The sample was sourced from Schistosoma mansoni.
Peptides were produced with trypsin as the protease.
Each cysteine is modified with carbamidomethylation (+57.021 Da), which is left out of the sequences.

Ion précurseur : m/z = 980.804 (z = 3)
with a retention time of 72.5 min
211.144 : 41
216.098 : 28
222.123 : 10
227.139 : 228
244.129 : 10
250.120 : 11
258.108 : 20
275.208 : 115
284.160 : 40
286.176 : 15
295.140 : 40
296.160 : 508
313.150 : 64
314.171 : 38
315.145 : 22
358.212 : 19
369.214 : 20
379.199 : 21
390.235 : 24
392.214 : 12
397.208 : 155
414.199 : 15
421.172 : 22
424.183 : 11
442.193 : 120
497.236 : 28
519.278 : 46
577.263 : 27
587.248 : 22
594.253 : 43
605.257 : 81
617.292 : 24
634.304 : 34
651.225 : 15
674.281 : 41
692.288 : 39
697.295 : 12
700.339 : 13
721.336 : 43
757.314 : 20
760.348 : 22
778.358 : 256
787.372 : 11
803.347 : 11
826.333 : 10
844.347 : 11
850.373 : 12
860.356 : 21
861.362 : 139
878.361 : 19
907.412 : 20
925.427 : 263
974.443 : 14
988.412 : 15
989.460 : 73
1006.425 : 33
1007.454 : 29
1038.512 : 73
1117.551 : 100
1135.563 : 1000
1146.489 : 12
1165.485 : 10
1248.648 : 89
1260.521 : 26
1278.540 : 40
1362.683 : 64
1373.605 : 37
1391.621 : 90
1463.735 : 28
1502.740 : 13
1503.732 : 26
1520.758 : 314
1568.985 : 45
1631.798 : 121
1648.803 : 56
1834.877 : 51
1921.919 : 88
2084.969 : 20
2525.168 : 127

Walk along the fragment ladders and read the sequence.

The precursor m/z of 980.804 at charge 3+ translates to a neutral mass of 2939.390 Da.

Start at 19.018 (water plus a proton) and follow the y series from the C-terminus:
y2 275.208: +256.190 = a mass that would fit K + K
y3 390.235: +115.027 = D
y4 519.278: +129.043 = E
y5 634.304: +115.026 = D
y6 721.336: +87.032 = S
y7 778.358: +57.022 = G
y8 925.427: +147.069 = F
y9 1038.512: +113.085 = L/I
y10 1135.563: +97.051 = P
y11 1248.648: +113.085 = L/I
y12 1362.683: +114.035 = N
y13 1463.735: +101.052 = T
y14 1520.758: +57.023 = G
y15 1648.803: +128.045 = Q
y17 1921.919: +273.116 = perhaps C(+57.02) + L/I, or S + W (order unknown)
Subtract the last y ion from the whole peptide (MH+): 1018.48 = a stretch that the mass alone does not identify

With a proton (1.007) as the starting point, the b ladder from the N-terminus reads:
b? 227.139: +226.132 = a stretch that the mass alone does not identify
b? 314.171: +87.032 = S

Given the precursor mass, the b ion at 314.171 and the y ion at 1921.919 break bonds that are 705.31 apart: a stretch that the mass alone does not identify

Partial sequence: [226.132]S[705.31][273.116]QGTNLPLFGSDED[256.190]. Read L as L or I.

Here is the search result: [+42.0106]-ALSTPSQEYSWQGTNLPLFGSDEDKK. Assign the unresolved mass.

Gap 226.132 -> [+42.0106]-AL (226.132)
Gap 705.31 -> TPSQEY (705.297)
Gap 273.116 -> SW (273.111)
Gap 256.190 -> KK (256.190)
Peptide mass: 2939.382 Da (calculated).

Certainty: 0.99
Labelled peaks:
mz,ion
275.208,y2+
390.235,y3+
519.278,y4+
634.304,y5+
721.336,y6+
778.358,y7+
925.427,y8+
1038.512,y9+
1135.563,y10+
1248.648,y11+
1362.683,y12+
1463.735,y13+
1520.758,y14+
1648.803,y15+
1921.919,y17+
227.139,b2+
314.171,b3+
760.348,y7-H2O+
907.412,y8-H2O+
1117.551,y10-H2O+
1502.740,y14-H2O+
1503.732,y14-NH3+
1631.798,y15-NH3+
296.160,b3-H2O+
397.208,b4-H2O+
286.176,a3+
211.144,LP internal
216.098,SQ internal
244.129,DK internal
258.108,QE internal
295.140,PSQ-H2O internal
313.150,PSQ internal
315.145,WQ internal
358.212,PLF internal
414.199,TPSQ internal
421.172,QEY internal
442.193,PSQE internal
605.257,PSQEY internal
617.292,PLFGSD internal
692.288,PSQEYS internal